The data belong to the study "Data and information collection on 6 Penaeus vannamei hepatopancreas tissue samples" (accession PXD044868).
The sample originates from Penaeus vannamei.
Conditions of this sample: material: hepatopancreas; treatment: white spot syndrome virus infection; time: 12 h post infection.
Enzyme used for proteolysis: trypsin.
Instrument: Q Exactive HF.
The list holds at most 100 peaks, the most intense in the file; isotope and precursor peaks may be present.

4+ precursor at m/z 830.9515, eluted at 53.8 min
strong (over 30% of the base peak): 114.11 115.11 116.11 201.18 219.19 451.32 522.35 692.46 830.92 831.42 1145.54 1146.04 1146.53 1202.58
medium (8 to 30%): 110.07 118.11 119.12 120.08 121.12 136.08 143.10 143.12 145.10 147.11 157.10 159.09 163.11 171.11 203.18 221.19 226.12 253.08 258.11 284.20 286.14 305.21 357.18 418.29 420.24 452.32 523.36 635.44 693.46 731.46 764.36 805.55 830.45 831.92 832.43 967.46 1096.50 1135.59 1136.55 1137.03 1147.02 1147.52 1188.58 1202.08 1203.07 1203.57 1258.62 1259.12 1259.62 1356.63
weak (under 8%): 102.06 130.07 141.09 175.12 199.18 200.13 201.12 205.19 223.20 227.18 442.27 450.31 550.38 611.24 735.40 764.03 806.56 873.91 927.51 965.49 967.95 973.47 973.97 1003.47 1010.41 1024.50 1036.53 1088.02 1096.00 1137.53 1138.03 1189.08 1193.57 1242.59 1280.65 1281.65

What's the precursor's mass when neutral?
From (m/z − 1.00728) × 4 we get 3319.777 Da.

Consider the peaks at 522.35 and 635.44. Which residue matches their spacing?
Difference 113.09, in line with leucine or isoleucine (L/I) (residue mass 113.08).

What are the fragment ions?
| m/z | ion |
|---|---|
| 102.06 | immonium E |
| 110.07 | immonium H |
| 114.11 | reporter |
| 115.11 | reporter |
| 116.11 | reporter |
| 118.11 | reporter |
| 119.12 | reporter |
| 121.12 | reporter |
| 143.12 | int AV-CO |
| 157.10 | b2 |
| 171.11 | int AV |
| 199.18 | int IL-CO |
| 201.12 | int TV |
| 227.18 | int IL |
| 258.11 | int GEA |
| 284.20 | int AVL |
| 286.14 | b3 |
| 357.18 | b4 |
| 451.32 | y1 |
| 452.32 | y1 M+1 |
| 522.35 | y2 |
| 523.36 | y2 M+1 |
| 635.44 | y3 |
| 692.46 | y4 |
| 693.46 | y4 M+1 |
| 764.03 | b22(3+) |
| 764.36 | b22(3+) M+1 |
| 805.55 | y5 |
| 806.56 | y5 M+1 |
| 965.49 | b10 |
| 973.47 | b19(2+) |
| 973.97 | b19(2+) M+1 |
| 1088.02 | b21(2+) |
| 1137.03 | b22-NH3(2+) |
| 1137.53 | b22-NH3(2+) M+1 |
| 1138.03 | b22-NH3(2+) M+2 |
| 1145.54 | b22(2+) |
| 1146.04 | b22(2+) M+1 |
| 1146.53 | b22(2+) M+2 |
| 1147.02 | b22(2+) M+3 |
| 1193.57 | b23-NH3(2+) |
| 1202.08 | b23(2+) |
| 1202.58 | b23(2+) M+1 |
| 1203.07 | b23(2+) M+2 |
| 1203.57 | b23(2+) M+3 |
| 1258.62 | b24(2+) |
| 1259.12 | b24(2+) M+1 |
| 1259.62 | b24(2+) M+2 |
| 1280.65 | b13 |
| 1281.65 | b13 M+1 |

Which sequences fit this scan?
1. VGEASTAVLHTVDGNLDHETQDILLGLAK(itraq8) [0.99]

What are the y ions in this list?
y1, y2, y3, y4 and y5.

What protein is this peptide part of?
Talin-1 (C7M84_017128, A0A423SL60), residues 363 to 391.